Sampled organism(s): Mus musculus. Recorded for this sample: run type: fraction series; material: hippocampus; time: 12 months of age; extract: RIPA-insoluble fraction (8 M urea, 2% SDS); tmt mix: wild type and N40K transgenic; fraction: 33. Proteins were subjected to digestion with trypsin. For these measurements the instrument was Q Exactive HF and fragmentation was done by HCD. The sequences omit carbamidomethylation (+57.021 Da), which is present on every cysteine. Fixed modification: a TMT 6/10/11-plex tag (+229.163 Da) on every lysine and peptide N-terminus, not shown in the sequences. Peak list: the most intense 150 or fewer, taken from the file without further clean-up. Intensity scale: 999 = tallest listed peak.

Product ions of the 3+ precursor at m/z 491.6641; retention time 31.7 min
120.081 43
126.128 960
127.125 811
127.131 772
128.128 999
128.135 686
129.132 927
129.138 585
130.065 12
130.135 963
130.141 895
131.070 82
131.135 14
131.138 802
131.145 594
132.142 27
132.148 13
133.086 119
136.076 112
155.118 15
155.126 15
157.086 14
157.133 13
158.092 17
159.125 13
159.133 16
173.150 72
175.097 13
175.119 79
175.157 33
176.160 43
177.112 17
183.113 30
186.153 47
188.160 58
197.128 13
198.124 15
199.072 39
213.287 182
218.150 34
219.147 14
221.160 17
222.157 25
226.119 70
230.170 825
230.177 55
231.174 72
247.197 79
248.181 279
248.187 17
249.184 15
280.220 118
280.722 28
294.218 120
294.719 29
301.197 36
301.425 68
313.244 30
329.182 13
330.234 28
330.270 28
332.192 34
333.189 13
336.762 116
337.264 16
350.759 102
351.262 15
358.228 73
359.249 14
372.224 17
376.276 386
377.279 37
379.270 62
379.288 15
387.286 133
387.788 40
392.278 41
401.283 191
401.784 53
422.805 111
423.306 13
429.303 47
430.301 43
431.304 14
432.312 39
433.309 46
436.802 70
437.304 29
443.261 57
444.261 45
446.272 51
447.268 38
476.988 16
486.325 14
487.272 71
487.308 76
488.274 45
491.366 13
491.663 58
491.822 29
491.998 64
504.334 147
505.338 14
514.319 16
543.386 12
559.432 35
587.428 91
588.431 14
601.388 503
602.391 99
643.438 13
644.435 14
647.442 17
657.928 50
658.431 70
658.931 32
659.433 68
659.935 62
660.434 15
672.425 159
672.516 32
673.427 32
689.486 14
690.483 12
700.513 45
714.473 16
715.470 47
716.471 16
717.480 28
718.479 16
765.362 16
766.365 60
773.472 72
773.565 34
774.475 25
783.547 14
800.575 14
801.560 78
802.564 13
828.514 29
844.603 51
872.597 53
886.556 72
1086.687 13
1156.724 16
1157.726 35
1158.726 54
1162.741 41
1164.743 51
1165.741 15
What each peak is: 126.128 (reporter ion), 127.125 (reporter ion), 127.131 (reporter ion), 128.128 (reporter ion), 128.135 (reporter ion), 129.132 (reporter ion), 129.138 (reporter ion), 130.135 (reporter ion), 130.141 (reporter ion), 131.135 (reporter ion), 131.138 (reporter ion), 131.145 (reporter ion), 132.142 (reporter ion 13C), 132.148 (reporter ion 13C), 230.170 (cleaved tag), 231.174 (cleaved tag 13C), 294.218 (b1^2), 294.719 (b1^2 13C), 301.197 (y3^2), 350.759 (b2^2), 351.262 (b2^2 13C), 359.249 (y1-NH3), 376.276 (y1), 377.279 (y1 13C), 392.278 (b3-H2O^2), 401.283 (b3^2), 401.784 (b3^2 13C), 436.802 (b4^2), 437.304 (b4^2 13C), 486.325 (y2-H2O), 487.308 (y2-NH3), 491.663 (prec^3), 491.998 (prec^3 13C), 504.334 (y2), 505.338 (y2 13C), 559.432 (a1), 587.428 (b1), 588.431 (b1 13C), 601.388 (y3), 602.391 (y3 13C), 672.425 (y4), 672.516 (a2), 673.427 (y4 13C), 700.513 (b2), 773.472 (y5), 773.565 (a3), 774.475 (y5 13C), 783.547 (b3-H2O), 801.560 (b3), 802.564 (b3 13C), 844.603 (a4), 872.597 (b4), 886.556 (y6)
Possible peptides:
#1 KLTAPQK	0.99
Formula: C59[13C]12H124N13[15N]3O16
Calculated mass: 1471.9695 Da
Precursor mass error: +0.7 ppm
Bond coverage: 6 of 6
Protein match: Tuftelin-interacting protein 11 (Tfip11, Q9ERA6)
Residues the ladder does not order: none